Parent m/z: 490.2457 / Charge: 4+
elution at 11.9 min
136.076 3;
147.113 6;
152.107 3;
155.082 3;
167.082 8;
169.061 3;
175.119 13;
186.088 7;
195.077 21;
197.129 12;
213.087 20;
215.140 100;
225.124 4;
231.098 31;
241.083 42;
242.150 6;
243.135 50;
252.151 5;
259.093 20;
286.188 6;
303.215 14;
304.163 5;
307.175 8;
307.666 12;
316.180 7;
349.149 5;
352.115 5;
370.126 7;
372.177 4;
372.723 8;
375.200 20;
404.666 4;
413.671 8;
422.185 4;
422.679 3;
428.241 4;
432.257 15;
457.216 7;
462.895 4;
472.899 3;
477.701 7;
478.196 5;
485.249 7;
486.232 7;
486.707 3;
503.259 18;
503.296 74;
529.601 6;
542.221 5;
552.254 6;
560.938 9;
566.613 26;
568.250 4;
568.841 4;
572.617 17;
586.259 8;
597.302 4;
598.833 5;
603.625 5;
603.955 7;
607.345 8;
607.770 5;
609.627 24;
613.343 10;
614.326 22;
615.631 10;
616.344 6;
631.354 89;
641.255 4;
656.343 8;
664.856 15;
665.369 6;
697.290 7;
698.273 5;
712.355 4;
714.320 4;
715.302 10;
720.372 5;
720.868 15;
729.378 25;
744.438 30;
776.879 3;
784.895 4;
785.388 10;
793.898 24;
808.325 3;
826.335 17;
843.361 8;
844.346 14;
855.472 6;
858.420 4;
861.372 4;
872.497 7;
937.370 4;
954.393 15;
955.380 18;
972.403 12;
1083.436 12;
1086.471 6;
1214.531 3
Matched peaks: 147.113 = y1 +K; 303.215 = y2 +R; 432.257 = y3 +E; 503.296 = y4 +A; 252.151 = y4 2+; 631.354 = y5 +Q; 316.180 = y5 2+; 744.438 = y6 +L; 372.723 = y6 2+; 872.497 = y7 +Q; 607.345 = y10 2+ +RGQ; 664.856 = y11 2+ +D; 729.378 = y12 2+ +E; 793.898 = y13 2+ +E; 529.601 = y13 3+; 858.420 = y14 2+ +E; 572.617 = y14 3+; 615.631 = y15 3+ +E; 243.135 = b2 +LE; 372.177 = b3 +E; 1086.471 = b9; 1214.531 = b10 +Q; 607.770 = b10 2+; 286.188 = y2-NH3; 613.343 = y5-H2O; 614.326 = y5-NH3; 307.175 = y5-H2O 2+; 307.666 = y5-NH3 2+; 855.472 = y7-NH3; 428.241 = y7-NH3 2+; 598.833 = y10-NH3 2+; 656.343 = y11-NH3 2+; 720.372 = y12-H2O 2+; 720.868 = y12-NH3 2+; 784.895 = y13-H2O 2+; 785.388 = y13-NH3 2+; 225.124 = b2-H2O; 215.140 = a2; 186.088 = internal-GQ; 231.098 = internal-EE-CO; 241.083 = internal-EE-H2O; 242.150 = internal-QL; 259.093 = internal-EE; 457.216 = internal-DRGQ; 485.249 = internal-QAER
ID: LEEEEDRGQQLQAERK
Certainty: confident
Could also be: none found
Mods: none | Elemental formula: C79H132N26O32 | Precursor mass error: +1.8 ppm | Share of listed intensity explained: 63% | Bond coverage: 13 of 15 | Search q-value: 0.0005 | Protein match: Myosin-11 (MYH11, P35749) | Precursor neutral mass: 1956.954 Da

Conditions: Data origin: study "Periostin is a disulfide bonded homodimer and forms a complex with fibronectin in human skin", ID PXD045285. Sample origin: Homo sapiens. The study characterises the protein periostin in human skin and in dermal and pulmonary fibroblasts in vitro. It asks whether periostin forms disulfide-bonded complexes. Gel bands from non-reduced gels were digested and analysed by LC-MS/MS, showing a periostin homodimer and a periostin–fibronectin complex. Sample conditions: material: skin; fraction: lower gel band. The proteins were cleaved with trypsin. Tandem mass spectra were obtained on Orbitrap Eclipse by means of HCD fragmentation.